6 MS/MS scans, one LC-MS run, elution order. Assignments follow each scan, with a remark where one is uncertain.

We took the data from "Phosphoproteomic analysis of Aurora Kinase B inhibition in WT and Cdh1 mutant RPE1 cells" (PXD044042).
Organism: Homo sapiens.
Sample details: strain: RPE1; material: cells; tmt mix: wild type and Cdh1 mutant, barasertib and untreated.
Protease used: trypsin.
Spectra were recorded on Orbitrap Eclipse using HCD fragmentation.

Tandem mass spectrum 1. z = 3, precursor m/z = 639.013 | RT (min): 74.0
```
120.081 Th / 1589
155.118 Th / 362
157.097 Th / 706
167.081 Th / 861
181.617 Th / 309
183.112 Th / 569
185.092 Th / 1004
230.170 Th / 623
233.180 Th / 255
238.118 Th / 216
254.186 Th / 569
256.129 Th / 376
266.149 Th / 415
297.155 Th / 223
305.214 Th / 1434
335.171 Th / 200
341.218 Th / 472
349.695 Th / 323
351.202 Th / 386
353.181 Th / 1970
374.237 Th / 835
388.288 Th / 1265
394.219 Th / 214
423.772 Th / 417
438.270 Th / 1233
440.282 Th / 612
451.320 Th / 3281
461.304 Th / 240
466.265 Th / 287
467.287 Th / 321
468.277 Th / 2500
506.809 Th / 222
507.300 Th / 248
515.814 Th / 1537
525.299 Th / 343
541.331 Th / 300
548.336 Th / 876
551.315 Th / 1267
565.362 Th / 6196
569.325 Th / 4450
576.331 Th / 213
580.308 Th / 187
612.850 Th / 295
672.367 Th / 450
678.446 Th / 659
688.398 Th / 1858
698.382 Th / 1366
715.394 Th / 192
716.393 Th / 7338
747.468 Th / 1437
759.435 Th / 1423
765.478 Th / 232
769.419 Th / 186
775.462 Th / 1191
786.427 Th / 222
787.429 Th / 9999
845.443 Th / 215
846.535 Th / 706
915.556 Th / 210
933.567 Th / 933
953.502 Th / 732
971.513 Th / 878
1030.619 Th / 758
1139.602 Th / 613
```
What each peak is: {"Imm-F": 120.081, "int. PS-CO": 157.097, "int. PS-H2O": 167.081, "int. PS": 185.092, "int. APS-H2O": 238.118, "int. APS": 256.129, "whole tag": 305.214, "y4-H3PO4++": 374.237, "y5-H3PO4++": 423.772, "a1": 440.282, "y1": 451.320, "y6-H3PO4++": 467.287, "b1": 468.277, "y7-H3PO4++": 515.814, "a2": 541.331, "y2-NH3": 548.336, "b2-H2O": 551.315, "y2": 565.362, "b2": 569.325, "y3": 678.446, "a3": 688.398, "b3-H2O": 698.382, "b3": 716.393, "y4-H3PO4": 747.468, "a4": 759.435, "b4-H2O": 769.419, "b4": 787.429, "y4": 845.443, "y5-H3PO4": 846.535, "y6-H3PO4": 933.567, "b6-H2O": 953.502, "b6": 971.513, "y7-H3PO4": 1030.619, "b8-H3PO4": 1139.602}
Best match: [TMTpro]-YTFAPSVS[Phospho]LNK[TMTpro]
ID confidence: confident, 99%
Formula: C73[13C]14H138N15[15N]4O26P
Matched intensity: 81%
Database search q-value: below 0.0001
Precursor neutral mass: 1914.017 Da

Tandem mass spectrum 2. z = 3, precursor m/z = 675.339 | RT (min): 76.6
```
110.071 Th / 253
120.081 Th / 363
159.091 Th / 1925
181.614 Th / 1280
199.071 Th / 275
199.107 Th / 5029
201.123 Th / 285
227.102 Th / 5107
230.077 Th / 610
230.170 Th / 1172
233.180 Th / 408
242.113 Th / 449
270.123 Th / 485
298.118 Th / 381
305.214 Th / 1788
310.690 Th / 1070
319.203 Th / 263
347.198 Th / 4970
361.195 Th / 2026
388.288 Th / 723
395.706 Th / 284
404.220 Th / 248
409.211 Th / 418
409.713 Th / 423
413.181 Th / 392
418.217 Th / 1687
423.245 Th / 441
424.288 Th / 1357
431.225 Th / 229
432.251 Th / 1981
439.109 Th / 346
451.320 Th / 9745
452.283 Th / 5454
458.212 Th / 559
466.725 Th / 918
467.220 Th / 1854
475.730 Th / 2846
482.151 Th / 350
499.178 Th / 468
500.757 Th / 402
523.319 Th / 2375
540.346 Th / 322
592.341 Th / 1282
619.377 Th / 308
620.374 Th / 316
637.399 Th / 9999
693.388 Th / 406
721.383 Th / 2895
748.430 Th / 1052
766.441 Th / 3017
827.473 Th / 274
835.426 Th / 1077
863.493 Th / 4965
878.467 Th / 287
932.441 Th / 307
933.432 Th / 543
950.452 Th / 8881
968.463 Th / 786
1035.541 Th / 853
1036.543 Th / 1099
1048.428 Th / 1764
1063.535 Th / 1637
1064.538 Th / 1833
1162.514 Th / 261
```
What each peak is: {"Imm-F": 120.081, "Imm-W": 159.091, "int. PE-CO": 199.107, "int. PE": 227.102, "int. ND": 230.077, "whole tag": 305.214, "y2-NH3++": 310.690, "y2++": 319.203, "int. PEW": 413.181, "y4-H2O++": 423.245, "a1": 424.288, "y4++": 432.251, "y1": 451.320, "b1": 452.283, "b2": 523.319, "b3-H3PO4": 592.341, "y2-NH3": 620.374, "y2": 637.399, "b4-H3PO4": 721.383, "y3-H2O": 748.430, "y3": 766.441, "b5-H3PO4": 835.426, "y4": 863.493, "b6-H3PO4": 950.452, "b6": 1048.428, "b7-H3PO4": 1063.535, "b7-H3PO4 isotope": 1064.538}
Best match: [TMTpro]-FAS[Phospho]ENDLPEWK[TMTpro]
ID confidence: confident, 99%
Formula: C77[13C]14H137N16[15N]4O29P
Matched intensity: 72%
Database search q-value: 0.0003
Precursor neutral mass: 2022.995 Da

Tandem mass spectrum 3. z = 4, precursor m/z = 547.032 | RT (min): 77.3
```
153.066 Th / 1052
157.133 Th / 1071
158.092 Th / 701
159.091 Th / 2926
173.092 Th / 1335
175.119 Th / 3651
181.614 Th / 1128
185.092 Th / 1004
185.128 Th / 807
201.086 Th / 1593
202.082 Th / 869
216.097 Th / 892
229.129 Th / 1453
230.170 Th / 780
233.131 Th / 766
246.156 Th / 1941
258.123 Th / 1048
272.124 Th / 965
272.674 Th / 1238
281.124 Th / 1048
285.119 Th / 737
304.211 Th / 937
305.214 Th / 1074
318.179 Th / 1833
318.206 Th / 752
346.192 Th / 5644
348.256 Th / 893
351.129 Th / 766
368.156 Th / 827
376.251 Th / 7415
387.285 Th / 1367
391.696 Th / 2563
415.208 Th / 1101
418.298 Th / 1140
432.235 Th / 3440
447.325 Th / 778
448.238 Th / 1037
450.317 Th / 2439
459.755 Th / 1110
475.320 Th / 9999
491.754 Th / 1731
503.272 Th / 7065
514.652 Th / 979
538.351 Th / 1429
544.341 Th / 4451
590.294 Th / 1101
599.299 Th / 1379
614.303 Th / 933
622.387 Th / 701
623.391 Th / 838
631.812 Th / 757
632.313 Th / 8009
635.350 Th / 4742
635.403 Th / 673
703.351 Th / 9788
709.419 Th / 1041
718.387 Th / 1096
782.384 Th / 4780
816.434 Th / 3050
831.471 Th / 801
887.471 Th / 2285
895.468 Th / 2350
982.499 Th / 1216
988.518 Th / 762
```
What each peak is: {"int. AI-CO": 157.133, "y1-NH3": 158.092, "Imm-W": 159.091, "int. TA": 173.092, "y1": 175.119, "int. AI": 185.128, "int. AE": 201.086, "int. SN": 202.082, "int. NT": 216.097, "y2-NH3": 229.129, "y2": 246.156, "int. AW": 258.123, "int. AEA": 272.124, "whole tag": 305.214, "a1": 348.256, "b1": 376.251, "y3-NH3": 415.208, "y3": 432.235, "a2": 447.325, "b2": 475.320, "y4": 503.272, "y5-H2O": 614.303, "y5": 632.313, "b3": 635.350, "y6": 703.351, "b4-CH4SO": 718.387, "b4": 782.384, "y7": 816.434, "b5-CH4SO": 831.471, "y8": 887.471, "b5": 895.468, "b6": 982.499, "y9": 988.518}
Best match: [TMTpro]-AVC[Carbamidomethyl]M[Oxidation]LSNTTAIAEAWAR
ID confidence: confident, 99%
Formula: C87[13C]7H154N24[15N]2O29S2
Matched intensity: 68%
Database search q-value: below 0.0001
Precursor neutral mass: 2184.099 Da

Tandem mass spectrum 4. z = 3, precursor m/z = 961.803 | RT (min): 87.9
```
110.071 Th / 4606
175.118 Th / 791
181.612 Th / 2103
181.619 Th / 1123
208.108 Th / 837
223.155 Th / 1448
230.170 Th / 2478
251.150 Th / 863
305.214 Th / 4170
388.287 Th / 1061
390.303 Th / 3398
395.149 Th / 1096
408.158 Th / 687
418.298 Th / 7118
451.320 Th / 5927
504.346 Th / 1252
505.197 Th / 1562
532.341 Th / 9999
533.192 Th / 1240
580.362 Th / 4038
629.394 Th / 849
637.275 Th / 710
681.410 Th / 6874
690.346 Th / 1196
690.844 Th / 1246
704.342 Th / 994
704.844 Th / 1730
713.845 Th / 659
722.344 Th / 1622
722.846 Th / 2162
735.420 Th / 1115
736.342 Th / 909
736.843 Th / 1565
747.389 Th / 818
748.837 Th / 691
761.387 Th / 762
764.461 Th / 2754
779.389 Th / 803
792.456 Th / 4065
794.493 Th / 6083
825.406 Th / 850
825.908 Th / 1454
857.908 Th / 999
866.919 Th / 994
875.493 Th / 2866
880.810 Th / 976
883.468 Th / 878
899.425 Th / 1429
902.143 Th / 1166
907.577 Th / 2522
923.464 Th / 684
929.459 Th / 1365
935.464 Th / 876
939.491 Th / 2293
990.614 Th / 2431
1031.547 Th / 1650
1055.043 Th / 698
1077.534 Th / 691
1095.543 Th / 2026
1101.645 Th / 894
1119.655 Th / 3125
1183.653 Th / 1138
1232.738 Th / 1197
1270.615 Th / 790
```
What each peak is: {"Imm-H": 110.071, "int. HI-CO": 223.155, "int. HI": 251.150, "whole tag": 305.214, "a1": 390.303, "int. PC[Carbamidomethyl]H": 395.149, "int. PYM[Oxidation]": 408.158, "b1": 418.298, "y1": 451.320, "a2": 504.346, "b2": 532.341, "y2": 580.362, "b3": 629.394, "int. PC[Carbamidomethyl]HIE": 637.275, "y3": 681.410, "a4": 764.461, "b4": 792.456, "y4": 794.493, "b5-CH4SO": 875.493, "y5": 907.577, "b5": 939.491, "y6-CH4SO": 990.614, "b7-H3PO4": 1095.543, "y7-CH4SO": 1119.655, "y7": 1183.653, "y8-CH4SO": 1232.738}
Best match: [TMTpro]-INPYM[Oxidation]SS[Phospho]PC[Carbamidomethyl]HIEM[Oxidation]ILTEK[TMTpro]
ID confidence: leaning, 70%
Other candidates: [TMTpro]-INPYM[Oxidation]S[Phospho]SPC[Carbamidomethyl]HIEM[Oxidation]ILTEK[TMTpro] [doubtful, 30%]
Precursor neutral mass: 2882.387 Da

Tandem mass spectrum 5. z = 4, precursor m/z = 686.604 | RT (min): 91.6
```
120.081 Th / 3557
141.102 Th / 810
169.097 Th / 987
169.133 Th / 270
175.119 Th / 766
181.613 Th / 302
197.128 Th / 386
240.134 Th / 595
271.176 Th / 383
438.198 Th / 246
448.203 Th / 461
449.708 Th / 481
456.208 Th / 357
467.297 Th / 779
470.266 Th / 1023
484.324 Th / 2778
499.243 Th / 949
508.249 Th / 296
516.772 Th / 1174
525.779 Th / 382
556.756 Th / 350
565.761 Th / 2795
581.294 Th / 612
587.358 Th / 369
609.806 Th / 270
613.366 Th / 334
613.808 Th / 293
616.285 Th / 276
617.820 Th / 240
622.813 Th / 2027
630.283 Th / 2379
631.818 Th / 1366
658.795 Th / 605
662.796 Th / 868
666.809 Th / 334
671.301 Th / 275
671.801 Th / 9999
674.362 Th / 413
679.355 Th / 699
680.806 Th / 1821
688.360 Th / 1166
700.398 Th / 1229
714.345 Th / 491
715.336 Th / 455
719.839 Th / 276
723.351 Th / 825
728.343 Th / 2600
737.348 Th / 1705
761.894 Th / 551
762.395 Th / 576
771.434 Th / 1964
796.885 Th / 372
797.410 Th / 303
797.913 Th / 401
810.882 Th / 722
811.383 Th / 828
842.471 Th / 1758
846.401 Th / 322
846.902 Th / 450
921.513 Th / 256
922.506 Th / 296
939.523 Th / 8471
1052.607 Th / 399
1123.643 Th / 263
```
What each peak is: {"Imm-F": 120.081, "int. PA-CO": 141.102, "int. PA": 169.097, "int. PV-CO": 169.133, "y1": 175.119, "int. PV": 197.128, "int. PAA": 240.134, "y2-NH3": 271.176, "b6-H2O++": 449.708, "int. PAASE": 456.208, "y4-NH3": 467.297, "y9++": 470.266, "y4": 484.324, "b7-H2O++": 499.243, "b7++": 508.249, "b8-H3PO4++": 516.772, "b8-H2O++": 556.756, "b8++": 565.761, "b9-H3PO4++": 581.294, "b3-H3PO4": 587.358, "y5": 613.366, "b9++": 630.283, "b10-H3PO4++": 631.818, "b10-H2O++": 671.801, "b10++": 680.806, "b11-H3PO4++": 688.360, "y6": 700.398, "b11-H2O++": 728.343, "b11++": 737.348, "b12-H3PO4++": 761.894, "b12-H3PO4++ isotope": 762.395, "y7": 771.434, "b13-H3PO4++": 797.410, "b13-H3PO4++ isotope": 797.913, "b12++": 810.882, "b5-H2O": 811.383, "y8": 842.471, "b13++": 846.401, "b13++ isotope": 846.902, "y9-H2O": 921.513, "y9-NH3": 922.506, "y9": 939.523, "y10": 1052.607, "y11": 1123.643}
Best match: [TMTpro]-RGS[Phospho]SGSVDETLFALPAASEPVIR
ID confidence: doubtful, 35%
Other candidates: [TMTpro]-RGSS[Phospho]GSVDETLFALPAASEPVIR [doubtful, 30%]; [TMTpro]-RGSSGS[Phospho]VDETLFALPAASEPVIR [doubtful, 30%]
Precursor neutral mass: 2742.387 Da

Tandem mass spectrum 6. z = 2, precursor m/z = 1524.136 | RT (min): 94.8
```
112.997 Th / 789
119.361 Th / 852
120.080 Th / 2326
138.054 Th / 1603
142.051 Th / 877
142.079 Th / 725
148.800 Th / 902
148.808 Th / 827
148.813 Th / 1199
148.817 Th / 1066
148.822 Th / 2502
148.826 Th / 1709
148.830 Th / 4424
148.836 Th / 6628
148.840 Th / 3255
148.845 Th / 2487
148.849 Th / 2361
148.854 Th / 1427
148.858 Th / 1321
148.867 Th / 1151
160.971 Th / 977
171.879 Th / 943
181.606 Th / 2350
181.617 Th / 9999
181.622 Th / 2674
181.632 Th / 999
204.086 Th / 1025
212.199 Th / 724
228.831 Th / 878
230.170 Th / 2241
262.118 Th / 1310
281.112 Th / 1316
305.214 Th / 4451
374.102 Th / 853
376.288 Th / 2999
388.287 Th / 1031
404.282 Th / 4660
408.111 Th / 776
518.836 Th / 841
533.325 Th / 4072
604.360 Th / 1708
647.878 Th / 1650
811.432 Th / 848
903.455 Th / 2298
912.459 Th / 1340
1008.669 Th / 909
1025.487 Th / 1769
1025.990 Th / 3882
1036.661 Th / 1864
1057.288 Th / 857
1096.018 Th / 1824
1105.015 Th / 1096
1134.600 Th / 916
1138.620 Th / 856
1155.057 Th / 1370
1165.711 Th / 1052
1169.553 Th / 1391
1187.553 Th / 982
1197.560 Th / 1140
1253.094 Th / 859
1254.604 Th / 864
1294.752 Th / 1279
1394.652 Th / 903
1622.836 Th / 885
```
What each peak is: {"Imm-F": 120.080, "y2": 281.112, "whole tag": 305.214, "a1": 376.288, "b1": 404.282, "b2": 533.325, "b3": 604.360, "a4": 1008.669, "b4": 1036.661, "b5": 1165.711, "b6": 1294.752}
Best match: [TMTpro]-VEAK[TMTpro]EES[Phospho]EES[Phospho]DEDM[Oxidation]GFGLFD
ID confidence: fairly confident, 90%
Formula: C111[13C]14H191N23[15N]4O54P2S
Matched intensity: 23%
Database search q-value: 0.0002
Precursor neutral mass: 3046.257 Da